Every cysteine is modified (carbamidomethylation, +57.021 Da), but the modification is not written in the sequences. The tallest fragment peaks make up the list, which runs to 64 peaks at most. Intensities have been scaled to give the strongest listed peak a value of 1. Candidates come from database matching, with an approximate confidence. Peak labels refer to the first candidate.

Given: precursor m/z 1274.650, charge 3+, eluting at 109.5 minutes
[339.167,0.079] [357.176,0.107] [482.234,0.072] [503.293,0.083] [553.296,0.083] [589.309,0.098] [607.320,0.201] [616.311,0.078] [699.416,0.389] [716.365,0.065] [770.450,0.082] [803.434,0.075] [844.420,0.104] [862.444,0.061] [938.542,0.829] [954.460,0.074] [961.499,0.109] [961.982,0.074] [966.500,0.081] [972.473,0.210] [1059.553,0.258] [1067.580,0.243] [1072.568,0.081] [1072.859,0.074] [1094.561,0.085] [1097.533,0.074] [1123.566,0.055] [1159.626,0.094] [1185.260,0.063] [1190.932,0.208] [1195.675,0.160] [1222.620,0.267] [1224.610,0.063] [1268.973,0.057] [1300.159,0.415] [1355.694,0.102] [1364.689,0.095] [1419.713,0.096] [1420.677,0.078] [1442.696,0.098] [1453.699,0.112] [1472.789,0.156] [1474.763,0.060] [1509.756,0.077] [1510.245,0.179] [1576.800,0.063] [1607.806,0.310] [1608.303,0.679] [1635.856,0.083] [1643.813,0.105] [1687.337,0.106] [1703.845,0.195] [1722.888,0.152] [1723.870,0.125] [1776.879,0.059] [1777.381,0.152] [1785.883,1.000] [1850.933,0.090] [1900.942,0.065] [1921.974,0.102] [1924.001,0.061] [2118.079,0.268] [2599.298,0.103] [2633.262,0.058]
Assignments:
503.293: y4
699.416: y6
770.450: y7
938.542: y9
1067.580: y10
1195.675: y11
1472.789: y14
1635.856: y15
1722.888: y16
1850.933: y17
1921.974: y18
961.499: y18++
2118.079: y20
1059.553: y20++
1123.566: y21++
2599.298: y24
1300.159: y24++
1509.756: y27++
1607.806: y29++
1785.883: y33++
1190.932: y33+++
607.320: b6
803.434: b8
966.500: b9
1094.561: b10
1222.620: b11
1703.845: b15
1355.694: y25-NH3++
1419.713: y26-NH3++
1776.879: y33-H2O++
1777.381: y33-NH3++
589.309: b6-H2O
357.176: PTSA internal
482.234: QQPQ internal
553.296: PTSAPV internal
616.311: PVYQQ internal
1510.245: y27++ iso1
1608.303: y29++ iso1
Proposed peptide: HIPTSAPVYQQPQQQPVAQSYGGYKEPAAPVSIQR via the M+1 peak (0.60); alternatively HIPTSAPVYQQPQ(deam)QQPVAQSYGGYKEPAAPVSIQR (0.10); alternatively HIPTSAPVYQQPQQ(deam)QPVAQSYGGYKEPAAPVSIQR (0.10); alternatively HIPTSAPVYQQ(deam)PQQQPVAQSYGGYKEPAAPVSIQR (0.05)
Source protein: LIM and SH3 domain protein 1 (LASP1, Q14847) | Location: 163-197 | Precursor neutral mass: 3820.928 Da (M+1 peak)

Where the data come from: The sample comes from Homo sapiens. Sample conditions: strain: OVISE; material: cultured cells; genotype: ARID1A mutant with tet-inducible wild-type ARID1A; treatment: vehicle (DMSO); time: 96 h; medium: RPMI 1640 with 10% fetal calf serum. For these spectra the fragmentation method was HCD.